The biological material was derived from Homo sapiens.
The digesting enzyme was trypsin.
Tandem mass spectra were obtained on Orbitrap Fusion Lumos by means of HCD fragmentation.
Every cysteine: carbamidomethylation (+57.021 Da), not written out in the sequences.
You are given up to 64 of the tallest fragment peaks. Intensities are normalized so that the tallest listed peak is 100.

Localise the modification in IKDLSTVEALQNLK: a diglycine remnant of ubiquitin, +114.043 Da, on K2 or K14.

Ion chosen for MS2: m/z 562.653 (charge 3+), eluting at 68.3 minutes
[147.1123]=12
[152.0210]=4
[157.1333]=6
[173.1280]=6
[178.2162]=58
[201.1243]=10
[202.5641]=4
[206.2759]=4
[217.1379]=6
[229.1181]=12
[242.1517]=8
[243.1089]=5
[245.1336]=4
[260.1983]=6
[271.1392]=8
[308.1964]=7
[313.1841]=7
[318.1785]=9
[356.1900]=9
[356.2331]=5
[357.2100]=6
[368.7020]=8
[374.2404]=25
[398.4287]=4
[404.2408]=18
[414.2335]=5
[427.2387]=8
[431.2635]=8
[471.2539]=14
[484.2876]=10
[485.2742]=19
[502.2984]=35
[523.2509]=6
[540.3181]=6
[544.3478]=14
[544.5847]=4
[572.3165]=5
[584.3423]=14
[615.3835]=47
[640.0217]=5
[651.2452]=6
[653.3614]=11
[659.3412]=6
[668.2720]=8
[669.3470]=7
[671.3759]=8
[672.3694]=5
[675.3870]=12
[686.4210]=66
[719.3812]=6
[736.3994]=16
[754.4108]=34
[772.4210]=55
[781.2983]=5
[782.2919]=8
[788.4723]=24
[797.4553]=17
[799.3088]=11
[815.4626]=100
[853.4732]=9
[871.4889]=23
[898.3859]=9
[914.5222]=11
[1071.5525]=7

IK[GG]DLSTVEALQNLK, modified at K2. Fits K2, not K14: y6 at 686.4210, b6 at 772.4210 and y7 at 815.4626.

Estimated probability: 0.99
Peak labels:
147.1123  y1
260.1983  y2
374.2404  y3
502.2984  y4
615.3835  y5
308.1964  y5(2+)
686.4210  y6
815.4626  y7
914.5222  y8
356.2331  b2
471.2539  b3
584.3423  b4
671.3759  b5
772.4210  b6
871.4889  b7
1071.5525  b9
357.2100  y3-NH3
484.2876  y4-H2O
485.2742  y4-NH3
797.4553  y7-H2O
653.3614  b5-H2O
754.4108  b6-H2O
853.4732  b7-H2O
427.2387  b7-H2O(2+)
173.1280  internal LS-CO
201.1243  internal LS
229.1181  internal DL
242.1517  internal LQ
243.1089  internal QN